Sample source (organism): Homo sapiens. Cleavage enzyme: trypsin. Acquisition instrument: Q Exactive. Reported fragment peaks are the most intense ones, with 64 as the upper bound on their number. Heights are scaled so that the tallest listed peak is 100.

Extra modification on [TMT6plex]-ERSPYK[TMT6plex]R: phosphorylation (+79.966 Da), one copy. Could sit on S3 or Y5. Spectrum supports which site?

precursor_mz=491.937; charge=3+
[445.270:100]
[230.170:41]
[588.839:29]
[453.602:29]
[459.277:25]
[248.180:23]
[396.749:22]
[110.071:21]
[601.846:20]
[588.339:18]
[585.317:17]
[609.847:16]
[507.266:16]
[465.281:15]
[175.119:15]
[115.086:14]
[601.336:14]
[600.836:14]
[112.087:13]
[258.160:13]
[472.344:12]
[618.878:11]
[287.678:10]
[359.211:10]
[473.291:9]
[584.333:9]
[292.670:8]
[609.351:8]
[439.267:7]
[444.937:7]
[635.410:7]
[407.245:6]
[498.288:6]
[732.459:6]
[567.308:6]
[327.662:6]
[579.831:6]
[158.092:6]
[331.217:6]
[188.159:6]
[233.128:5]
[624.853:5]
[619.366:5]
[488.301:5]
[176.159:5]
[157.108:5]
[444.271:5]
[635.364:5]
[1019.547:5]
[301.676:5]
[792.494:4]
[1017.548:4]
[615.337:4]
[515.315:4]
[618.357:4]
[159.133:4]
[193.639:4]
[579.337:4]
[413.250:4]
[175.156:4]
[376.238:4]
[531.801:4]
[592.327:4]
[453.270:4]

S3 is the modified position, so the peptide reads [TMT6plex]-ERS[Phospho]PYK[TMT6plex]R. Judged by y4^2+ at 396.749 and y4 at 792.494, the fit is to S3 and not to Y5.

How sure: 95%
Interpreted peaks: 112.087 -> imm. R-17, 157.108 -> y1-18, 158.092 -> y1-17, 175.119 -> y1, 230.170 -> intact tag, 258.160 -> b2^2+, 292.670 -> b3-98^2+, 331.217 -> a1, 359.211 -> b1, 396.749 -> y4^2+, 459.277 -> precursor-98^3+, 498.288 -> b2-17, 515.315 -> b2, 584.333 -> b3-98, 792.494 -> y4